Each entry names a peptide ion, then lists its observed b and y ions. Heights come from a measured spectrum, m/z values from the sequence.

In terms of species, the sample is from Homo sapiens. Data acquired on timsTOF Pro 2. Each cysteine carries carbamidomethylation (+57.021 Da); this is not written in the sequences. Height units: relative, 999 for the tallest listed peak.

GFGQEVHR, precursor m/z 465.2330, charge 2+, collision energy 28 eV
262.119,180 = b3
312.178,206 = y2
390.177,155 = b4
411.246,218 = y3
519.220,46 = b5
540.289,621 = y4
668.347,437 = y5
725.369,999 = y6
755.347,189 = b7
872.437,139 = y7

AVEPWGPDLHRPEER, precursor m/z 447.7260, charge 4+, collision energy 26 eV
304.162,659 = y2
343.683,238 = y5++
397.208,114 = b4
412.212,851 = y6++
468.754,590 = y7++
526.268,818 = y8++
530.257,250 = y4
574.794,715 = y9++
603.305,783 = y10++
696.344,999 = y11++
744.871,647 = y12++

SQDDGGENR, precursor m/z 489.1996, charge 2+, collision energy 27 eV
216.098,941 = b2
289.162,999 = y2
532.247,711 = y5
647.274,230 = y6
762.301,192 = y7

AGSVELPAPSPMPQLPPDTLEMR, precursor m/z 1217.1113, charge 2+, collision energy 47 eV
315.166,416 = b4
435.202,153 = y3
444.209,500 = b5
548.286,680 = y4
557.293,902 = b6
649.334,291 = y5
654.346,666 = b7
725.383,527 = b8
764.361,139 = y6
958.466,999 = y8
1071.550,291 = y9
1296.662,416 = y11

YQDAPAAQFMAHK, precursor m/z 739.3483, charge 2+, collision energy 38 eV
284.172,467 = y2
292.129,571 = b2
355.209,661 = y3
407.156,999 = b3
478.193,804 = b4
486.249,753 = y4
633.318,571 = y5
646.283,298 = b6
717.320,143 = b7
761.376,130 = y6
832.413,402 = y7
845.379,143 = b8
903.451,558 = y8
1000.503,895 = y9
1071.540,143 = y10
1186.567,363 = y11

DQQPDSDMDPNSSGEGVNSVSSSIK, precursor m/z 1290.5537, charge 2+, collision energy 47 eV
347.229,402 = y3
372.151,819 = b3
434.261,402 = y4
469.204,666 = b4
521.293,999 = y5
584.231,527 = b5
620.361,583 = y6
671.263,611 = b6
707.393,846 = y7
786.290,319 = b7
821.436,416 = y8
917.331,333 = b8
920.505,278 = y9
977.526,375 = y10
1032.357,333 = b9
1106.569,236 = y11
1129.410,153 = b10
1163.590,139 = y12